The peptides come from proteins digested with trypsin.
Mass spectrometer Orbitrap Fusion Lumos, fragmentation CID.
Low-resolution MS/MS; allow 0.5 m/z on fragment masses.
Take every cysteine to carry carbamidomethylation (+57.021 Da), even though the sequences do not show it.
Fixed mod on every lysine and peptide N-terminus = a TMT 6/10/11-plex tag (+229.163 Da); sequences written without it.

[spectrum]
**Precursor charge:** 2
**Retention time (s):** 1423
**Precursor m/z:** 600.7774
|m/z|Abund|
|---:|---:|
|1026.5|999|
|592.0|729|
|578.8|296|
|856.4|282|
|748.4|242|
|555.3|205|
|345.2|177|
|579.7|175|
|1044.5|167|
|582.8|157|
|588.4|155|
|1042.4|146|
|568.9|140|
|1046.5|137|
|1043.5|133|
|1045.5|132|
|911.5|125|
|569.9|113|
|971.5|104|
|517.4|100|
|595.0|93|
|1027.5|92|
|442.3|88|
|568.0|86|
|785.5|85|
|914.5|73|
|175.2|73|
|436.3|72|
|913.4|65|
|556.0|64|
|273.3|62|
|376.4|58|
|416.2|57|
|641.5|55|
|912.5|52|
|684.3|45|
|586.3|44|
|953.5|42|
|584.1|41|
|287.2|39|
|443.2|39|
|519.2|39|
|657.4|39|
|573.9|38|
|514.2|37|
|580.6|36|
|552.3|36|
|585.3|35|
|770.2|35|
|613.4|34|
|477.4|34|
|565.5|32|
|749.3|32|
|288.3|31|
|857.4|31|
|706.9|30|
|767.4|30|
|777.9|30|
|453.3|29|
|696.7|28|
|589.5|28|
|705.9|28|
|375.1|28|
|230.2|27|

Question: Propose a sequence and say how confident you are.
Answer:
1) DATACYDR	secure, 99%

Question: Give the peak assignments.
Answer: b7 (1026.5) | prec-H2O++ (592.0) | y7 (856.4) | b5 (748.4) | b1 (345.2) | b4 (588.4) | b6 (911.5) | b3 (517.4) | b7 13C (1027.5) | y6 (785.5) | y1 (175.2) | y3-NH3 (436.3) | y2-NH3 (273.3) | b2 (416.2) | b6 13C (912.5) | y5 (684.3) | y4 (613.4) | b5 13C (749.3) | y7 13C (857.4) | y6-H2O (767.4) | y3 (453.3) | b4 13C (589.5)

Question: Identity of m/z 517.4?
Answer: m/z 517.4 is assigned as b3, that is, the first 3 residues (DAT), charge 1+.

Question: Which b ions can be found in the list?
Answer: b1, b2, b3, b4, b5, b6 and b7.